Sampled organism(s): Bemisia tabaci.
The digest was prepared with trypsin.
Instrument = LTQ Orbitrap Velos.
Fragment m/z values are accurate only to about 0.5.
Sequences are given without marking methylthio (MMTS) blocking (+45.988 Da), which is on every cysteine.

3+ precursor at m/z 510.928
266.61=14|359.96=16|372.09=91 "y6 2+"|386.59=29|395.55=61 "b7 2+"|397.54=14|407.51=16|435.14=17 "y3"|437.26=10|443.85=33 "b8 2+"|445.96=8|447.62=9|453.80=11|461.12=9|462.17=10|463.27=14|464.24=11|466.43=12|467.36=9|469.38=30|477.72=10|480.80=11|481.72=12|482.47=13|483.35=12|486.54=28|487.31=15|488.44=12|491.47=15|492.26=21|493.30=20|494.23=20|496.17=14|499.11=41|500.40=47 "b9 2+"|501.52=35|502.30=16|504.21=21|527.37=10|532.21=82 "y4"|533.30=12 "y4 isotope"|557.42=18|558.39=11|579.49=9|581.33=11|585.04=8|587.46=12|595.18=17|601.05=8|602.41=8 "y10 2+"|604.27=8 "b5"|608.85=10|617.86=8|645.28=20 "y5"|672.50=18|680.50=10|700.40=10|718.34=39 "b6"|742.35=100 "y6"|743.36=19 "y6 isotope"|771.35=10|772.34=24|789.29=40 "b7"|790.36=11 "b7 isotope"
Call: QAQYLNAPLPEMR
P(correct): 99%
Other contenders: -
Molecular formula: C67H107N19O20S; Monoisotopic mass: 1529.7660 Da; Intensity explained: 45%; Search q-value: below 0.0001; Protein match: Uncharacterized protein (BEMITA_LOCUS10393, A0A9P0F720); Protein's organism: Bemisia tabaci; Order not fixed by the main ion series: Q1-Q3, Y4-L5, E11-R13